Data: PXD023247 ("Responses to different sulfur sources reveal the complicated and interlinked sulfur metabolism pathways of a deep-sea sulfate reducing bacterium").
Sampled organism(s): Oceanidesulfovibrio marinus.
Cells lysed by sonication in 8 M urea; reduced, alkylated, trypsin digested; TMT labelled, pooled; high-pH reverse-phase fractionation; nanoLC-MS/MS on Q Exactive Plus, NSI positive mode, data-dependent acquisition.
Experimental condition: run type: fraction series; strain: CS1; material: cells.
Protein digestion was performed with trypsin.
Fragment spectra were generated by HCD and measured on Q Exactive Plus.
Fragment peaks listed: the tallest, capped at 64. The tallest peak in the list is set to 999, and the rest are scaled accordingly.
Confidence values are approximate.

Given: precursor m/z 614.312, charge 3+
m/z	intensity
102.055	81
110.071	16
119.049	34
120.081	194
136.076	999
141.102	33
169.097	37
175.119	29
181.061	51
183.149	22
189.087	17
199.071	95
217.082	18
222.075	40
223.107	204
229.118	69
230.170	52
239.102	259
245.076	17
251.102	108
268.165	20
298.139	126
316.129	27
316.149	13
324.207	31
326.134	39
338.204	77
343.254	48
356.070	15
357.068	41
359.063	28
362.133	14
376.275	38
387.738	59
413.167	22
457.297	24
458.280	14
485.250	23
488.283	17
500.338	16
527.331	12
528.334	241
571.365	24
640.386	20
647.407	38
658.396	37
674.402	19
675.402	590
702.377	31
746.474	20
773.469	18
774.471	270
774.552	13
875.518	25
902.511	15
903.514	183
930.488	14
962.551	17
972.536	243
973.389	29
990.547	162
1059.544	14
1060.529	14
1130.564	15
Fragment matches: {"175.119": "y1", "485.250": "y3", "973.389": "y7", "458.280": "b2", "571.365": "b3", "658.396": "b4", "640.386": "b4-H2O", "102.055": "Imm-E", "120.081": "Imm-F", "136.076": "Imm-Y", "230.170": "intact tag"}
Matches:
1. (+229.16)-VELSPLDEEDFYR, probability 0.95
Mods: a TMT 6/10/11-plex tag on the N-terminus
Elemental formula: C80[13C]4H126N17[15N]O28
Calculated monoisotopic mass: 1839.9093 Da
Cleavages seen: 6 of 12
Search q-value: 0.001
From protein: ATP-dependent protease ATPase subunit HslU (hslU, A0A6P1ZLK7)
Species: Oceanidesulfovibrio marinus
Precursor neutral mass: 1839.914 Da
Residues the ladder does not order: V1-E2, P5-L6, D7-D10, F11-Y12